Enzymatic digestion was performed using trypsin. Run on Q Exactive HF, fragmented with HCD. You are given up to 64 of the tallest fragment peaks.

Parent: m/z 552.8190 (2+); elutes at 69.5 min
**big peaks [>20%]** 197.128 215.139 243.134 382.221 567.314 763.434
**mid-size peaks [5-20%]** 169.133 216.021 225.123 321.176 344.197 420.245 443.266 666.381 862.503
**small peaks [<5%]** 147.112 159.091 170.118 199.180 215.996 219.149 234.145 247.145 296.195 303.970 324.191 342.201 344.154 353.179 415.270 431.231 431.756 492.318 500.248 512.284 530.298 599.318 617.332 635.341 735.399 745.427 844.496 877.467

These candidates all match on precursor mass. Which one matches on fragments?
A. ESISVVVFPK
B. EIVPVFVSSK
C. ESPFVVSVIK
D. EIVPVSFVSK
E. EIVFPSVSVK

Choose B, EIVPVFVSSK. Matched b and y ion counts: 1 for A, 12 for B, 1 for C, 10 for D and 7 for E.

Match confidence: high
Identified fragments: 147.11 is y1; 169.13 is int(VP-CO); 197.13 is int(VP); 215.14 is a2; 219.15 is int(VF-CO); 225.12 is b2-H2O; 234.15 is y2; 243.13 is b2; 247.15 is int(VF); 296.20 is int(VPV); 321.18 is y3; 324.19 is b3-H2O; 342.20 is b3; 344.20 is int(PVF); 382.22 is y7++; 420.25 is y4; 431.76 is y8++; 443.27 is int(VPVF); 530.30 is int(PVFVS); 567.31 is y5; 617.33 is int(PVFVSS); 666.38 is y6; 745.43 is y7-H2O; 763.43 is y7; 844.50 is y8-H2O; 862.50 is y8